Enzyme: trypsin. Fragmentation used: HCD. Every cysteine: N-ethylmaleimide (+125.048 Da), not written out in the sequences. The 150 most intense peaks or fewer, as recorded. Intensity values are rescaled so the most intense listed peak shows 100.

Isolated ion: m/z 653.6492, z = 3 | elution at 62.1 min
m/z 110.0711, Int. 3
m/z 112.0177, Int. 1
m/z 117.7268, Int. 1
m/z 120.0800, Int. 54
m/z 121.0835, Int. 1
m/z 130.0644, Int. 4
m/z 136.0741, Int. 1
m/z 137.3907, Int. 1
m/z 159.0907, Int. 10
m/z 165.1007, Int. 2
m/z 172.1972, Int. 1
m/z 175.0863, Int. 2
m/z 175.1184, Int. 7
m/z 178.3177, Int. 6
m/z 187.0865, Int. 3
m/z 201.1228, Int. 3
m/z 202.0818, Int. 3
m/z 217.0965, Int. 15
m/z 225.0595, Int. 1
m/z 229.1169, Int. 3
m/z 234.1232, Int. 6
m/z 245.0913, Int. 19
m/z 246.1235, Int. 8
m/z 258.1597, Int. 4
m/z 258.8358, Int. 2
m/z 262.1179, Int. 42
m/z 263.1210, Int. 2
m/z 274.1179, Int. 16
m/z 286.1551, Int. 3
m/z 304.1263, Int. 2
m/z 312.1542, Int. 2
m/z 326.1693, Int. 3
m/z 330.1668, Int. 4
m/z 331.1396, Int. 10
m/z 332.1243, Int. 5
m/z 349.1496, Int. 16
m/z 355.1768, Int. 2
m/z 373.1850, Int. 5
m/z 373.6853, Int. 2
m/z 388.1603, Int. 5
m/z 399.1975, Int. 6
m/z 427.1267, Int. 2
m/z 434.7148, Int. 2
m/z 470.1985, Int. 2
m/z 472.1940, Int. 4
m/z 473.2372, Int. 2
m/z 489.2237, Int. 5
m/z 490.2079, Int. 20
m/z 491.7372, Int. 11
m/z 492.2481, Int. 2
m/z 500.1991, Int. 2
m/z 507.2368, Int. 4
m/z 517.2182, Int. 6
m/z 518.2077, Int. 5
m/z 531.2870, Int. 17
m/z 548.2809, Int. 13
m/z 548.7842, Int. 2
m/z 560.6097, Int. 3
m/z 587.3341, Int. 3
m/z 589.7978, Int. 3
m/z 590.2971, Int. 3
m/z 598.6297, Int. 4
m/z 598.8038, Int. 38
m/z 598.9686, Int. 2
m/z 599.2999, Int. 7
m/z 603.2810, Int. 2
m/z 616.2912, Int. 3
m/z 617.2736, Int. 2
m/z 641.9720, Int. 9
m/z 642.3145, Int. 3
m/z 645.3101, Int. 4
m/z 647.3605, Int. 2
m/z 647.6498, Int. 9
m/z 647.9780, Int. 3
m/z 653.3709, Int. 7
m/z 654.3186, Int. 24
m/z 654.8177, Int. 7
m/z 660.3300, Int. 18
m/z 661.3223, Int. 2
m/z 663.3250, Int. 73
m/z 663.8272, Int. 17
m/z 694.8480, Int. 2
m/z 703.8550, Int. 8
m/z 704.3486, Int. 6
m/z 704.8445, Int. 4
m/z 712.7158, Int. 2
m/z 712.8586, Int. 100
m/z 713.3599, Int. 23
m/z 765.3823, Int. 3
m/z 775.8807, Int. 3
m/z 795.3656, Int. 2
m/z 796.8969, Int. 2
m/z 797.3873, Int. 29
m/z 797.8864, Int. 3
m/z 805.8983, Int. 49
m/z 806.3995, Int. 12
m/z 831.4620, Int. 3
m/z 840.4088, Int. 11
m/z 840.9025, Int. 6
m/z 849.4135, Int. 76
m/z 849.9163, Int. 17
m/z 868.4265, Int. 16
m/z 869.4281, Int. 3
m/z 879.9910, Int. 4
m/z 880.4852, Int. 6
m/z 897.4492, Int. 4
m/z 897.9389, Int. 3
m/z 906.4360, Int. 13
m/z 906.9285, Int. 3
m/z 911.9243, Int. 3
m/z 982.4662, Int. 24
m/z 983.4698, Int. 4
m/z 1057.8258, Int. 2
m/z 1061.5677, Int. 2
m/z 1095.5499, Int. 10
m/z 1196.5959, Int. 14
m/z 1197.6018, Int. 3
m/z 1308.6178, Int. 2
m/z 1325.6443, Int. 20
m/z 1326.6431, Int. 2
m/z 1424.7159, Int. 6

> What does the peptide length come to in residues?
Residues: 17.

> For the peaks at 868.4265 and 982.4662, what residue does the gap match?
A difference of 114.0397 is observed; it matches asparagine (N), residue mass 114.0429.

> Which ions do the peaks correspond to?
y1+ 175.1184
y5+ 531.2870
y6+ 660.3300
y7+ 797.3873
y7++ 399.1975
y8+ 868.4265
y8++ 434.7148
y9+ 982.4662
y9++ 491.7372
y10+ 1095.5499
y10++ 548.2809
y11+ 1196.5959
y11++ 598.8038
y12+ 1325.6443
y12++ 663.3250
y13+ 1424.7159
y13++ 712.8586
y14++ 805.8983
y15++ 849.4135
y16++ 906.4360
b2+ 262.1179
b3+ 349.1496
y6-H2O+ 642.3145
y11-H2O++ 589.7978
y12-NH3+ 1308.6178
y13-H2O++ 703.8550
y14-H2O++ 796.8969
y15-H2O++ 840.4088
b2-NH3+ 245.0913
b3-H2O+ 331.1396
b3-NH3+ 332.1243
b4-H2O+ 517.2182
b5-H2O+ 616.2912
b5-NH3+ 617.2736
a2+ 234.1232
precursor-H2O+++ 647.6498
int. VE-CO 201.1228
int. NS 202.0818
int. VE 229.1169
int. SW-CO 246.1235
int. WV-CO 258.1597
int. SW 274.1179
int. WV 286.1551
int. VET-H2O 312.1542
int. VET 330.1668
int. SWV-H2O 355.1768
int. SWV 373.1850
int. NSW 388.1603
imm. H 110.0711
imm. F 120.0800
imm. W 159.0907
imm. F 13C 121.0835
b2+ 13C 263.1210
y10++ 13C 548.7842
y11-H2O++ 13C 590.2971
y11++ 13C 599.2999
y12++ 13C 663.8272
y13++ 13C 713.3599
y14++ 13C 806.3995
y15++ 13C 849.9163
y8+ 13C 869.4281
y9+ 13C 983.4698
y11+ 13C 1197.6018
y12+ 13C 1326.6431

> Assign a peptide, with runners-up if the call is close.
FNSWVETLNAHEGGLER (0.99)

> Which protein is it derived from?
1,4-alpha-glucan-branching enzyme (RHTO0S_14e02432g, A0A061BHI1, Rhodotorula toruloides), residues 44 to 60 (not unique: other genes encoding it, 1).

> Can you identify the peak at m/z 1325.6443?
Peak m/z 1325.6443 -> y12+: the last 12 residues (ETLNAHEGGLER), charge 1+.

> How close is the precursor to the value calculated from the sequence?
Since the calculated m/z is 653.6500, the error works out to -1.3 ppm.

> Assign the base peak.
The ion y13++ gives the peak at m/z 712.8586; it corresponds to the last 13 residues (VETLNAHEGGLER), charge 2+.